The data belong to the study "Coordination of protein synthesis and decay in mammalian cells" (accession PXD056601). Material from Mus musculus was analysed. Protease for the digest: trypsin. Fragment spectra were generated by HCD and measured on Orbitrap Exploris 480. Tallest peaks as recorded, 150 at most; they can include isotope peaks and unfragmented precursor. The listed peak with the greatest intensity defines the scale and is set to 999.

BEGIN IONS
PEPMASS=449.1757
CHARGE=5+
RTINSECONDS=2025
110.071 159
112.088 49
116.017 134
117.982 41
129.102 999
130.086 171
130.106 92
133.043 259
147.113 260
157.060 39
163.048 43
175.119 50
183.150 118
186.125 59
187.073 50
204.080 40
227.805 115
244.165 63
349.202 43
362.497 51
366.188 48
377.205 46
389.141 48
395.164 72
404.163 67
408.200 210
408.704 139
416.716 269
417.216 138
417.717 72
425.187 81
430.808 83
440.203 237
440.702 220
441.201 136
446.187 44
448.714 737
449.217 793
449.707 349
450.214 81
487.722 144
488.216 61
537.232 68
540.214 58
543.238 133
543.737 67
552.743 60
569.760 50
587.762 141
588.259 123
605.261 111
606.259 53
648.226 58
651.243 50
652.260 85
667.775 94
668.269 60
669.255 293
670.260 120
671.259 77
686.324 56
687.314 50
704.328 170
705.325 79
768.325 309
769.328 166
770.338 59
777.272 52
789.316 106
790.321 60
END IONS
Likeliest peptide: MC[Carbamidomethyl]KDEDEC[Carbamidomethyl]AEGKHDC[Carbamidomethyl]TEK
Confidence in the match: good
PTMs: carbamidomethylation on C2, carbamidomethylation on C8 and carbamidomethylation on C15
Calculated mass: 2240.8443 Da
Bonds covered: 8 of 17
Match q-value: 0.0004
From protein: Fibrillin-1 (Fbn1, Q61554)
Order not shown by the fragments: M1-E7, A9-E10, G11-K12, T16-E17
Annotated peaks: imm. H = 110.07, y1-H2O = 129.10, y1-NH3 = 130.09, y1-H2O+i = 130.11, imm. C(cam) = 133.04, y1 = 147.11, y3 = 377.21, y6(2+) = 395.16, y8(2+) = 487.72, y4 = 537.23, y9-H2O(2+) = 543.24, y9-H2O(2+)+i = 543.74, y10(2+) = 587.76, y10(2+)+i = 588.26, y5 = 652.26, y11(2+) = 667.78, y6 = 789.32, y6+i = 790.32